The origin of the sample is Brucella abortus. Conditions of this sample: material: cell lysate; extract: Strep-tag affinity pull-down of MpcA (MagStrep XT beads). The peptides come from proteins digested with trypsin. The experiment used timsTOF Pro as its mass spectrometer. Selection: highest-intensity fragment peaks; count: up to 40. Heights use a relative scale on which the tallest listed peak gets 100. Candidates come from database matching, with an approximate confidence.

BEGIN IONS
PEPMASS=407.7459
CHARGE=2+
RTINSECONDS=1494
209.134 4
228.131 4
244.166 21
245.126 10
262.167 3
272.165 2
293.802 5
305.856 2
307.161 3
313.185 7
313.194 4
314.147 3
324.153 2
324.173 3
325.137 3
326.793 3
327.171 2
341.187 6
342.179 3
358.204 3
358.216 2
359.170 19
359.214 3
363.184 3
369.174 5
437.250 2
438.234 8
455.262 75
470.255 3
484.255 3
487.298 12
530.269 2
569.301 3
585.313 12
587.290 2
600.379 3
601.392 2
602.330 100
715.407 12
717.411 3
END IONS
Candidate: VIFPNPK
Chance of being right: 99%
Modified residues: none | Chemical formula: C40H63N9O9 | Theoretical neutral mass: 813.4749 Da | Mass error: +2.9 ppm | Matched intensity: 72% | Bonds covered: 5 of 6 | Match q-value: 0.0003 | Protein: Hypothetical sulfate ABC transporter, sulfate-binding protein (BruAb1_1330, Q57CH1) | Location: 145-151 | Taxon: Brucella abortus | Measured neutral mass: 813.477 Da
Peak identities:
602.33	y5+
455.26	y4+
244.17	y2+
359.17	internal FPN
585.31	y5-NH3+
715.41	y6+
438.23	y4-NH3+
341.19	y3-NH3+
228.13	y4++
358.20	y3+
437.25	y4-H2O+
358.22	y6++